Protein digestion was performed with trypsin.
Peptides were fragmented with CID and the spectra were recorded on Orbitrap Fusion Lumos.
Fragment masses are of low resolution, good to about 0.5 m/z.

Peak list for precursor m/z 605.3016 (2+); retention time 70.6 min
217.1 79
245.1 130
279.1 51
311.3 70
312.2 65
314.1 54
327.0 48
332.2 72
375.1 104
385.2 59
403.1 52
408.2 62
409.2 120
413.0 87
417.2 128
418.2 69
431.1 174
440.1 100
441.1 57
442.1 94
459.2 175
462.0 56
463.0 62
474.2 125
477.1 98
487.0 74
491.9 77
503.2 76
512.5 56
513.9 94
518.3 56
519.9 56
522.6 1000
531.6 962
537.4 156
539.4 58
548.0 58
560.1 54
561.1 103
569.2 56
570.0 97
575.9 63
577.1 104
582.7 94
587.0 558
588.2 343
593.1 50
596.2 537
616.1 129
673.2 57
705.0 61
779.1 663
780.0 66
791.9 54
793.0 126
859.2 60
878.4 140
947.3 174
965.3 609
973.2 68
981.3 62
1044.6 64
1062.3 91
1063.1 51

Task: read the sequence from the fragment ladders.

In neutral form, the 2+ precursor at m/z 605.3016 has a mass of 1208.589 Da.

y ladder from the C-terminus, baseline water + proton = 19.018:
y2 375.1: +356.1 = maybe C(+125.05) + K/Q; order not shown
y3 503.2: +128.1 = K/Q
y4 616.1: +112.9 = L/I
y5 779.1: +163.0 = Y
y6 878.4: +99.3 = V
y7 965.3: +86.9 = S
y8 1062.3: +97.0 = P
Going from the last y ion to the whole peptide (MH+): 147.3 = F

b ions in order from the N-terminus, measured from a proton (1.007):
b2 245.1: +244.1 = maybe D + E, or F + P, or L/I + M, or M(+15.99) + P; order not shown
b3 332.2: +87.1 = S
b4 431.1: +98.9 = V

That gives FPSVYL(K/Q)<gap 356.1>; these steps do not settle the rest. L is written for L/I.

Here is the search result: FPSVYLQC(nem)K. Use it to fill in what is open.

356.1 = C(nem)K (calculated 356.152)
Calculated mass 1208.590 Da; observed 1208.589 Da.

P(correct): 0.99
Explained peaks:
mz,ion
217.1,a2
245.1,b2
314.1,b3-H2O
332.2,b3
375.1,y2
403.1,a4
413.0,b4-H2O
431.1,b4
440.1,y6²⁺
474.2,y7-H2O²⁺
503.2,y3
531.6,y8²⁺
596.2,precursor-H2O²⁺
616.1,y4
779.1,y5
780.0,y5 13C
878.4,y6
947.3,y7-H2O
965.3,y7
1062.3,y8
1063.1,y8 13C